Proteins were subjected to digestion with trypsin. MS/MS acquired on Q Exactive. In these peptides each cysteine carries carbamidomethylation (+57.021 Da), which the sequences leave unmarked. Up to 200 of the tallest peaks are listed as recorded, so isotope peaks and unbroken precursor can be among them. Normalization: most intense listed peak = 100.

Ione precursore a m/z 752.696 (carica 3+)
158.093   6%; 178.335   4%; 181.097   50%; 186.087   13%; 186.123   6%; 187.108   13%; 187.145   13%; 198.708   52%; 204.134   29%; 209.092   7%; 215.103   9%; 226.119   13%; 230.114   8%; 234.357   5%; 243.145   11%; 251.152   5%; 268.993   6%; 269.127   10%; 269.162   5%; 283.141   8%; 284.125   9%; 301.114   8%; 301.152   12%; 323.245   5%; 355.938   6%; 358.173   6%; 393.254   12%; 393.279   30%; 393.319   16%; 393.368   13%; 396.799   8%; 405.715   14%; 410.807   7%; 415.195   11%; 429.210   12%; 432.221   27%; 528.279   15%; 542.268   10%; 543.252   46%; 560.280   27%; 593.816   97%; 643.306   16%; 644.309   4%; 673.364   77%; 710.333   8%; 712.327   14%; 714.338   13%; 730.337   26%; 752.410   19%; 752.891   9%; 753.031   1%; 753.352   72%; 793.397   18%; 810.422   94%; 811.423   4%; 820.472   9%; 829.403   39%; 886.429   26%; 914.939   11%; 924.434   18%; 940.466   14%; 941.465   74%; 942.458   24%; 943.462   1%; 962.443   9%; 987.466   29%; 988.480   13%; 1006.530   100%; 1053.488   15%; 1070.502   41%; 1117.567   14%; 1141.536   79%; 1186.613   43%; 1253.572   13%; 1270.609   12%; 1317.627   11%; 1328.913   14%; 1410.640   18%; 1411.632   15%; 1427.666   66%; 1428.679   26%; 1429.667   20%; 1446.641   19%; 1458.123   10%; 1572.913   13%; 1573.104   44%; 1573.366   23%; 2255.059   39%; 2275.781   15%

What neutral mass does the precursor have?
First m/z − 1.00728, then × 3: 2255.066 Da.

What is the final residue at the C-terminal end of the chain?
Lysine, K.

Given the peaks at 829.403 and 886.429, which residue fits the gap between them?
Peak-to-peak difference 57.026; matches glycine (G), residue mass 57.021.

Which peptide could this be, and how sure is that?
KNADVDSVGTQAEMHLQNNGK
Confidence in the match: confident

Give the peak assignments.
158.09,internal NA-CO
186.09,internal NA
186.12,y2-H2O
187.11,y2-NH3
204.13,y2
215.10,internal DV
226.12,b2-NH3
230.11,internal TQ
243.15,b2
251.15,internal HL
301.11,internal NAD
301.15,y3-NH3
358.17,internal GTQA
405.72,y7^2
415.20,y4-NH3
429.21,b4
432.22,y4
528.28,b5
543.25,y5-NH3
560.28,y5
643.31,b6
644.31,b6 M+1
673.36,y6
712.33,b7-H2O
714.34,y13^2
730.34,b7
793.40,y7-NH3
810.42,y7
811.42,y7 M+1
829.40,b8
886.43,b9
924.43,y8-NH3
941.47,y8
987.47,b10
1053.49,y9-NH3
1070.50,y9
1141.54,y10
1410.64,y13-NH3
1411.63,y13-NH3 M+1
1427.67,y13
1428.68,y13 M+1
1446.64,b14

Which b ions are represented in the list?
b2, b4, b5, b6, b7, b8, b9, b10 and b14.